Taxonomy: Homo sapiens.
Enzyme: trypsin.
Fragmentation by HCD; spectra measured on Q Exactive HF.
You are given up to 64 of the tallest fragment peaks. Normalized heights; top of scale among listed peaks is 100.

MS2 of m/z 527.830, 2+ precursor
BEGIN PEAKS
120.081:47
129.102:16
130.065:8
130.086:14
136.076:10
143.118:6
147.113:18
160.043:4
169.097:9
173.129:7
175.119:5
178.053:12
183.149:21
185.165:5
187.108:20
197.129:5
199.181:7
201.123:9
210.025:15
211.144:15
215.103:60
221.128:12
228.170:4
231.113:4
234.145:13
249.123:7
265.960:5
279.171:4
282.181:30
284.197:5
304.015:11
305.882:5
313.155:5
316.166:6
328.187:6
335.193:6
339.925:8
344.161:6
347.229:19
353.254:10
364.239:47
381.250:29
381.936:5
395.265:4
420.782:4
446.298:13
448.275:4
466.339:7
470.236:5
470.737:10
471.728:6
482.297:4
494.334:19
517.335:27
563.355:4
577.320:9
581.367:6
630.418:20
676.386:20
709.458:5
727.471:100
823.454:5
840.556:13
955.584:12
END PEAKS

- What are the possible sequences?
  VDLPLAVLSK 0.99

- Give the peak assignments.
  - 129.102: y1-H2O
- 130.086: y1-NH3
- 147.113: y1
- 173.129: int LS-CO
- 183.149: int LP-CO
- 187.108: a2
- 201.123: int LS
- 211.144: int LP
- 215.103: b2
- 234.145: y2
- 282.181: int PLA
- 284.197: int LAV
- 328.187: b3
- 347.229: y3
- 364.239: y7++
- 381.250: int PLAV
- 395.265: int LPLA
- 420.782: y8++
- 446.298: y4
- 494.334: int PLAVL
- 517.335: y5
- 581.367: int PLAVLS
- 630.418: y6
- 709.458: y7-H2O
- 727.471: y7
- 840.556: y8
- 955.584: y9

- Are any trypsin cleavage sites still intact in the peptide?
  Zero.